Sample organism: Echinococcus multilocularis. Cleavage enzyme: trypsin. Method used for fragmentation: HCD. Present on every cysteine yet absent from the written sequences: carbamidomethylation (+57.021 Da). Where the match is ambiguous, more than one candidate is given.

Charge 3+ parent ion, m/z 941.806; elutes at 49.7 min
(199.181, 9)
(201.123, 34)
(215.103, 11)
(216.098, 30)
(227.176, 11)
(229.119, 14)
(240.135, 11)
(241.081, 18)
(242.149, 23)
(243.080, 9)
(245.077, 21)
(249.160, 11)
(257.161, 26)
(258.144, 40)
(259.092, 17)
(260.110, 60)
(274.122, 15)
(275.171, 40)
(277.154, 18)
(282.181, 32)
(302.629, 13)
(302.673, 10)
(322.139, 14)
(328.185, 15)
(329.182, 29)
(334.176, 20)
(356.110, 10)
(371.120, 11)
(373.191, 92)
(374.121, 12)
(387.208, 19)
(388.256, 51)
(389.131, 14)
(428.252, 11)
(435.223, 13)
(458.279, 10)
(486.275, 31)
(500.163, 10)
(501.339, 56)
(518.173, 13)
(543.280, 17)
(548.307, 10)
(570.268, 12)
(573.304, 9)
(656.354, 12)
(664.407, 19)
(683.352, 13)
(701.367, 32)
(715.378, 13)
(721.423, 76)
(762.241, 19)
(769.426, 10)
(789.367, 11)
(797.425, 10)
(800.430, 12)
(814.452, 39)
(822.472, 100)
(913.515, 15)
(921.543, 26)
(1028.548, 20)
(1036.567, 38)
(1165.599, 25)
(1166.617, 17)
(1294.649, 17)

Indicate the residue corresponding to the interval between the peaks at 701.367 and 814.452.
The gap equals 113.085 and corresponds to leucine or isoleucine (L/I), which has a residue mass of 113.084.

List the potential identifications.
VCLISQLVDISGDEEEDVTGYLLQK
Reliability: 99%

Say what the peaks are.
ion	m/z
internal LI-CO	199.181
internal IS	201.123
internal VD	215.103
internal SQ	216.098
internal LI	227.176
internal DI	229.119
internal EE-H2O	241.081
internal QL	242.149
internal DE	245.077
internal YL-CO	249.160
y2-H2O+	257.161
y2-NH3+	258.144
internal EE	259.092
b2+	260.110
internal CL	274.122
y2+	275.171
internal YL	277.154
internal TGY	322.139
internal LVD	328.185
internal ISQ	329.182
internal GYL	334.176
internal DEE-H2O	356.110
b3+	373.191
internal DEE	374.121
internal CLI	387.208
y3+	388.256
internal SGDE	389.131
internal SQLV	428.252
internal TGYL	435.223
a4+	458.279
b4+	486.275
y4+	501.339
b5+	573.304
y5+	664.407
b6-H2O+	683.352
b6+	701.367
y6+	721.423
y14-H2O++	789.367
b7-NH3+	797.425
b7+	814.452
y7+	822.472
b8+	913.515
y8+	921.543
b9+	1028.548
y9+	1036.567
y10+	1165.599
y11+	1294.649

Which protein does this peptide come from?
Ubiquitin protein ligase BRE1 (EmuJ_000836300, A0A068YBV6), residues 728 to 752.